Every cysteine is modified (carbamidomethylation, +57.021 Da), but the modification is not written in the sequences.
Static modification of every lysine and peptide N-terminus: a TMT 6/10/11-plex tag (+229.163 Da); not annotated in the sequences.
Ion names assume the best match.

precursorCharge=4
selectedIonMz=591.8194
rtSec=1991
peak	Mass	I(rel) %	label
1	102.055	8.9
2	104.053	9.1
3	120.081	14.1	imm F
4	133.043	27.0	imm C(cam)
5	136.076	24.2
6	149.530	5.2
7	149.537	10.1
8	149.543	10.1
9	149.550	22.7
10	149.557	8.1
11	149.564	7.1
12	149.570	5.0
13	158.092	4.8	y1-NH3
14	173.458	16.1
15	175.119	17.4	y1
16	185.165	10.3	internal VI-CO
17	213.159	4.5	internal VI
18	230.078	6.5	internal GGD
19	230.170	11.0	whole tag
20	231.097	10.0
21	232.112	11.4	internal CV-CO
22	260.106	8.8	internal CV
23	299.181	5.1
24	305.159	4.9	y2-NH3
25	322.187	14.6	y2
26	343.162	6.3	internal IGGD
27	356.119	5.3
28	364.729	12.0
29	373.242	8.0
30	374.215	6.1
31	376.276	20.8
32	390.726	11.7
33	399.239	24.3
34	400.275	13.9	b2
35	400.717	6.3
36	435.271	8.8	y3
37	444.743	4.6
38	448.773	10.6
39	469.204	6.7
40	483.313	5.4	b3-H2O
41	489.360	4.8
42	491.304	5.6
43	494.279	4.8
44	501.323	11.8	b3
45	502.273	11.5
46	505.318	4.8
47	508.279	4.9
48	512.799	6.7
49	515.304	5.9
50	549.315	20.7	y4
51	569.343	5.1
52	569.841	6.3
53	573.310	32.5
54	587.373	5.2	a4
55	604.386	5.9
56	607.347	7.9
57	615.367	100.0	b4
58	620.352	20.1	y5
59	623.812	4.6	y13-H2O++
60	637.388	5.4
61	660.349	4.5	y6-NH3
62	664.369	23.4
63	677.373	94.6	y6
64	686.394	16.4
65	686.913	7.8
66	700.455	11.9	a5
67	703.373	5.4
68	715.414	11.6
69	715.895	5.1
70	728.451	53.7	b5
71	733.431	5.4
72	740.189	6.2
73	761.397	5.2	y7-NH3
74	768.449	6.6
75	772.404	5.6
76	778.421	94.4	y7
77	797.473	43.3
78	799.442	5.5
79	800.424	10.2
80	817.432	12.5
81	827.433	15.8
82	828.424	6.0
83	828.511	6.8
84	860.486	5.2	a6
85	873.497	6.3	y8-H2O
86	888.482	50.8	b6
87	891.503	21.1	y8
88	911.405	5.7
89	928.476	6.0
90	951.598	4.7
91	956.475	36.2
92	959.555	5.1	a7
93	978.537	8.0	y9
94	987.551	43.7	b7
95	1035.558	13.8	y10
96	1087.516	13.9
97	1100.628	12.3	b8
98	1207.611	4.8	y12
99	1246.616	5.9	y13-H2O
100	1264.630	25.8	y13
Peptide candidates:
- GITNLCVIGGDGSLTGANLFR (50%)
- GITNLCVIGGDGSLTGANIFR (50%)
These differ only by I and L, which have the same mass.

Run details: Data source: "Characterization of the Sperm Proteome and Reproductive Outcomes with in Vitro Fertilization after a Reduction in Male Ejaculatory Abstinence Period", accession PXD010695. The analysed material came from Homo sapiens. Conditions of this sample: material: sperm from semen; clinical group: normal. Digestion of the proteins employed trypsin. Spectra were recorded on Orbitrap Fusion using HCD fragmentation.